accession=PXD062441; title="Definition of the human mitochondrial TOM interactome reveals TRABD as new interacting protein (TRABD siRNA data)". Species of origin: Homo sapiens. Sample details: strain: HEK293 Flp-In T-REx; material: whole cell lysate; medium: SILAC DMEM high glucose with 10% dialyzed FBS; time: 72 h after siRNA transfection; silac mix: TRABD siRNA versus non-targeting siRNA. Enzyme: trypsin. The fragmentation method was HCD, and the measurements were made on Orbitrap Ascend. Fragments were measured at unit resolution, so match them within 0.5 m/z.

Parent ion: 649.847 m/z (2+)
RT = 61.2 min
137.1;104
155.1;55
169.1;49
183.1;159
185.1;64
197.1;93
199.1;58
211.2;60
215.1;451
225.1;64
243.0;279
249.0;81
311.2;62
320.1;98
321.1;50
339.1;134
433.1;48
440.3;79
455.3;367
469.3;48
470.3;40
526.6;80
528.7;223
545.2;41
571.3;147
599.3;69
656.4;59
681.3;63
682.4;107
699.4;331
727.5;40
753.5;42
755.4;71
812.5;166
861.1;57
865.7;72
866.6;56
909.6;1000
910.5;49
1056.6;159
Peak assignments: 909.6 -> y8, 215.1 -> a2, 455.3 -> y8²⁺, 699.4 -> y6, 243.0 -> b2, 528.7 -> y9²⁺, 812.5 -> y7, 1056.6 -> y9, 571.3 -> y5, 682.4 -> y6-NH3, 137.1 -> y1-H2O, 440.3 -> y4, 225.1 -> b2-H2O, 681.3 -> y6-H2O, 311.2 -> y3, 155.1 -> y1, 910.5 -> y8 M+1, 469.3 -> b4-H2O
First choice: ELFPIQMEGVK[+8.0142]
ID confidence: 99%
Modifications: a heavy SILAC label on K11
Elemental formula: C53[13C]6H95N11[15N]2O17S
Calculated mass: 1297.6832 Da
Matched intensity: 71%
Bond coverage: 8 of 10
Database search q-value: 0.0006
Species: Homo sapiens
Measured neutral mass: 1297.679 Da